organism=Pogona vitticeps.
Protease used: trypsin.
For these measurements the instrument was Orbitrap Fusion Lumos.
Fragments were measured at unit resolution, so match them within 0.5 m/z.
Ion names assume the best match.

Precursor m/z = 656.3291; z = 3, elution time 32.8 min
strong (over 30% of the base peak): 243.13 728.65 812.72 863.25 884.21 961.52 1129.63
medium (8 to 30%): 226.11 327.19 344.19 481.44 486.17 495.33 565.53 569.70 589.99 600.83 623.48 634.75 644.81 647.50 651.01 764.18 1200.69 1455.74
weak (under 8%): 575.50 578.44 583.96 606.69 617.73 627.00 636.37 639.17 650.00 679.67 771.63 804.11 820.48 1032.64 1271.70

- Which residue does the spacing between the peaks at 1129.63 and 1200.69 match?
  That is a gap of 71.06, so it matches alanine (A) (residue mass 71.04).

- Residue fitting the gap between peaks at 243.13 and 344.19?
  The difference is 101.06, which corresponds to threonine (T), residue mass 101.05.

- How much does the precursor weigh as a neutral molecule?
  The m/z less the proton mass (1.00728), all multiplied by 3, is 1965.965 Da.

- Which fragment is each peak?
  - y8, 961.52
- y8²⁺, 481.44
- y9 +A, 1032.64
- y10 +P, 1129.63
- y10²⁺, 565.53
- y11 +A, 1200.69
- y11²⁺, 600.83
- y12 +A, 1271.70
- y12²⁺, 636.37
- y14 +PS, 1455.74
- y14²⁺, 728.65
- y14³⁺, 486.17
- y15²⁺ +A, 764.18
- y16²⁺ +P, 812.72
- y17²⁺ +T, 863.25
- b2 +NQ, 243.13
- b3 +T, 344.19
- y17-H2O³⁺, 569.70
- b2-NH3, 226.11
- b3-NH3, 327.19
- b9-H2O, 820.48

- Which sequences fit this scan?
  NQTPAPSAAPAPSSSKYHR - firm